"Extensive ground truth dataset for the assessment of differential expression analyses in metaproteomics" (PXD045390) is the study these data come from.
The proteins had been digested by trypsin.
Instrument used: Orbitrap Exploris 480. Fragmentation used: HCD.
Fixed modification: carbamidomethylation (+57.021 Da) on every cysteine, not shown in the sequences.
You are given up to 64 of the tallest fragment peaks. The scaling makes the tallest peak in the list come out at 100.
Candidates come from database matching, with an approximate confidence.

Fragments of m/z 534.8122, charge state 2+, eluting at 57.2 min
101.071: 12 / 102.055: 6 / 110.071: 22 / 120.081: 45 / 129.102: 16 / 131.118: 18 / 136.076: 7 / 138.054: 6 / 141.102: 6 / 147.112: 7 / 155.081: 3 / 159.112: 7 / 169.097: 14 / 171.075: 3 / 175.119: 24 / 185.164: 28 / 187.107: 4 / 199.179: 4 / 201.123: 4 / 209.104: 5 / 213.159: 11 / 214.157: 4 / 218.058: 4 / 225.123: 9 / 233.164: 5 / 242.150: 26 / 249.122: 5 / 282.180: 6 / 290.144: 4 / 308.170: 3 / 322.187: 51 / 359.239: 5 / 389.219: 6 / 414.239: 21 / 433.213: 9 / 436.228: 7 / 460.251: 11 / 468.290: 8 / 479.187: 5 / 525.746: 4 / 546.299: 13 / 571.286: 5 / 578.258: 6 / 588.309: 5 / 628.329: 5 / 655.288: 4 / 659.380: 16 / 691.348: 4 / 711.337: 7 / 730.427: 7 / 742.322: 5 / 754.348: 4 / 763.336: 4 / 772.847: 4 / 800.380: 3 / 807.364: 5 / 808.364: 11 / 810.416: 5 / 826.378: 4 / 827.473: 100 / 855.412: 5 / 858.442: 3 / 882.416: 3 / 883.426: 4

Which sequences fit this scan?
IQPAIISNGR
Confidence: confident, 99%

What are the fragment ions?
175.119: y1 | 433.213: y4 | 546.299: y5 | 659.380: y6 | 730.427: y7 | 827.473: y8 | 414.239: y8++ | 242.150: b2 | 225.123: b2-NH3 | 214.157: a2 | 282.180: internal PAI | 101.071: imm. Q

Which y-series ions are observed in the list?
y1, y4, y5, y6, y7 and y8.

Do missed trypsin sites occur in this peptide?
Missed sites: 0.

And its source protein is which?
Transmembrane protein (RL3530, Q1MDF9, Rhizobium johnstonii), residues 334 to 343 (not unique: other genes encoding it, 17).